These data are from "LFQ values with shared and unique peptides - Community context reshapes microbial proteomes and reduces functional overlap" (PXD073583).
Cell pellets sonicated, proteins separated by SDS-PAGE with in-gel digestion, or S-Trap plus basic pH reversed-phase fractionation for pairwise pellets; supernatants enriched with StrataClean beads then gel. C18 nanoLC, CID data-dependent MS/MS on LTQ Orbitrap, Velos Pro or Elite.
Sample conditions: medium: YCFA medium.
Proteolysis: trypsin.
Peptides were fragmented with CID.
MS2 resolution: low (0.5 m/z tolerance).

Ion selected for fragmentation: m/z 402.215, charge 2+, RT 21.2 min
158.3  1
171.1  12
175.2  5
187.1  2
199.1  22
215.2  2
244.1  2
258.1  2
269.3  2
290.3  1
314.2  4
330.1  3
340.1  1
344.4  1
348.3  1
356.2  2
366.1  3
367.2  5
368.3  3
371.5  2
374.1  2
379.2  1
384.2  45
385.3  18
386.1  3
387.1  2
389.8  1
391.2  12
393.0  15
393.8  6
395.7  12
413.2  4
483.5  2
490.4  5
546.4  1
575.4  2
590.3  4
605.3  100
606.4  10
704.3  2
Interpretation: VVDVTDR (confidence 99%)
PTMs: none
Formula: C33H58N10O13
Monoisotopic mass: 802.4185 Da
Share of listed intensity explained: 59%
Bond coverage: 4 of 6
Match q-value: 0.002
Source protein: Trigger factor (tig, A0A1M6FL79)
Residues: 152-158
Organism: Butyrivibrio fibrisolvens
Measured neutral mass: 802.415 Da
Stretches of unproven order: T5-D6
What each peak is:
158.3  1 ?
171.1  12 a2
175.2  5 y1
187.1  2 ?
199.1  22 b2
215.2  2 ?
244.1  2 ?
258.1  2 ?
269.3  2 ?
290.3  1 ?
314.2  4 b3
330.1  3 ?
340.1  1 ?
344.4  1 ?
348.3  1 ?
356.2  2 ?
366.1  3 ?
367.2  5 ?
368.3  3 ?
371.5  2 ?
374.1  2 y3-NH3
379.2  1 ?
384.2  45 ?
385.3  18 ?
386.1  3 ?
387.1  2 ?
389.8  1 ?
391.2  12 y3
393.0  15 parent-H2O^2+
393.8  6 ?
395.7  12 ?
413.2  4 b4
483.5  2 ?
490.4  5 y4
546.4  1 ?
575.4  2 ?
590.3  4 ?
605.3  100 y5
606.4  10 y5 M+1
704.3  2 ?